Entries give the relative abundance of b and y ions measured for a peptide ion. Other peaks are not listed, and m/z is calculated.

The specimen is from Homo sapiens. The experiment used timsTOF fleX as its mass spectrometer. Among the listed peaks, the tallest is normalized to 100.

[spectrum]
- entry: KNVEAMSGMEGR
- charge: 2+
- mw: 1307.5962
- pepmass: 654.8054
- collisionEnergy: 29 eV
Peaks
967.397 | 100 y9
673.334 | 75 b6
636.277 | 53 y6
542.293 | 36 b5
1180.509 | 36 y11
838.355 | 14 y8

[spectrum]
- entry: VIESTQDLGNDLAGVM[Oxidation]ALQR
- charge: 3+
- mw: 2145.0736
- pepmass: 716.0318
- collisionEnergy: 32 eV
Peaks
861.461 | 100 y8
790.424 | 52 y7
367.205 | 37 y6 2+
431.234 | 34 y8 2+
530.282 | 30 b5
602.311 | 30 y11 2+
902.947 | 30 y17 2+
808.907 | 29 y15 2+
967.468 | 29 y18 2+
487.776 | 29 y9 2+
395.716 | 27 y7 2+
1172.543 | 27 b11
773.368 | 26 b7
859.431 | 26 y16 2+
886.452 | 25 b8
943.473 | 24 b9
630.822 | 22 y12 2+
733.403 | 21 y6
1356.664 | 19 b13
1057.516 | 17 b10
1285.627 | 17 b12
1260.636 | 17 y12
1203.615 | 16 y11
416.262 | 16 y3
487.299 | 15 y4
634.334 | 15 y5
974.545 | 14 y9
342.202 | 12 b3
1089.572 | 12 y10
429.234 | 12 b4
658.341 | 8 b6

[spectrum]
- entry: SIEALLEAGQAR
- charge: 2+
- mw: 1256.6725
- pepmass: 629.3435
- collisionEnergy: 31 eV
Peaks
744.400 | 100 y7
631.316 | 87 y6
514.287 | 62 b5
431.236 | 57 y4
928.521 | 50 y9
401.203 | 37 b4
330.166 | 34 b3
502.273 | 31 y5
374.215 | 31 y3
756.414 | 29 b7
857.484 | 29 y8
1057.564 | 22 y10
627.371 | 21 b6
884.472 | 21 b9
827.451 | 17 b8

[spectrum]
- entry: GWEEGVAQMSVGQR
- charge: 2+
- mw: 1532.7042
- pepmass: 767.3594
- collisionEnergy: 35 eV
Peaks
677.340 | 100 y6
876.436 | 91 y8
1032.526 | 82 y10
988.419 | 64 b9
658.283 | 59 b6
729.320 | 55 b7
805.398 | 51 y7
1290.611 | 35 y12
459.267 | 34 y4
559.215 | 31 b5
546.299 | 29 y5
1231.541 | 29 b12
303.178 | 26 y2
975.504 | 26 y9
244.108 | 25 b2
360.199 | 25 y3
502.193 | 24 b4
373.151 | 23 b3
1161.568 | 21 y11
1359.600 | 20 b13
1075.451 | 18 b10
857.379 | 17 b8
1174.520 | 12 b11

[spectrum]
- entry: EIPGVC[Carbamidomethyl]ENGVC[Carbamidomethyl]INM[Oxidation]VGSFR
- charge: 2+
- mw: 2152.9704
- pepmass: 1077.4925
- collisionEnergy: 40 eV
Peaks
712.345 | 100 y6
496.277 | 90 b5
466.241 | 76 y4
1055.483 | 67 b10
565.309 | 57 y5
826.388 | 48 y7
939.472 | 37 y8
785.350 | 35 b7
956.414 | 11 b9
1099.502 | 11 y9

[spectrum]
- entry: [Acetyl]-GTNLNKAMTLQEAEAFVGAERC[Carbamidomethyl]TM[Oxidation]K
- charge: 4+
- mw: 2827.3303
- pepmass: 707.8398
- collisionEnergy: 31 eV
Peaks
707.826 | 100 y12 2+
643.305 | 68 y11 2+
707.853 | 66 b13 2+
911.407 | 61 y7
1285.603 | 38 y11
881.427 | 27 b16 2+
968.429 | 16 y8

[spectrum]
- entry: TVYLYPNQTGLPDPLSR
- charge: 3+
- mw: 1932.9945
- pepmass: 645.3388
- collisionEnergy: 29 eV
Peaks
478.264 | 100 y9 2+
640.334 | 66 b5
375.235 | 49 y3
599.315 | 48 y11 2+
542.293 | 40 y10 2+
854.473 | 37 y8
851.430 | 32 b7
427.740 | 30 y8 2+
979.488 | 21 b8
1083.579 | 10 y10
1080.536 | 10 b9

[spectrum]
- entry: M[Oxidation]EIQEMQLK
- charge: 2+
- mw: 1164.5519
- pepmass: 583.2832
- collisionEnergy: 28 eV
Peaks
776.397 | 100 y6
277.085 | 92 b2
518.228 | 72 b4
390.169 | 71 b3
648.339 | 61 y5
1019.454 | 44 b8
519.296 | 39 y4
647.271 | 32 b5
889.481 | 32 y7
906.370 | 29 b7
1018.524 | 12 y8

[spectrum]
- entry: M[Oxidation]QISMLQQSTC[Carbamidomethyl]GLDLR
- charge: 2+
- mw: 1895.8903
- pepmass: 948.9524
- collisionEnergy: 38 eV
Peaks
733.366 | 100 y6
573.336 | 95 y5
921.446 | 65 y8
848.400 | 64 b7
1381.591 | 40 b12
976.459 | 24 b8

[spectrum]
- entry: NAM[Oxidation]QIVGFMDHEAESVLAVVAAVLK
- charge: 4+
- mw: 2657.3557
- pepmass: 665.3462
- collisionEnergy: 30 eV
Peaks
980.451 | 100 b18 2+
795.340 | 96 b14 2+
888.390 | 89 b16 2+
600.408 | 79 y6
574.265 | 40 b5
501.340 | 33 y5
770.513 | 13 y8

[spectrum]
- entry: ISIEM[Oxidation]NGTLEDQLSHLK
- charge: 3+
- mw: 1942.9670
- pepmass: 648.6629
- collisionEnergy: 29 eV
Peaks
815.891 | 100 y14 2+
872.433 | 92 y15 2+
620.830 | 90 y11 2+
915.949 | 82 y16 2+
484.288 | 67 y4
541.796 | 61 y9 2+
677.852 | 50 y12 2+
899.438 | 47 b16 2+
704.328 | 46 b6
597.372 | 33 y5
725.430 | 31 y6
840.457 | 29 y7
862.398 | 11 b8
969.500 | 10 y8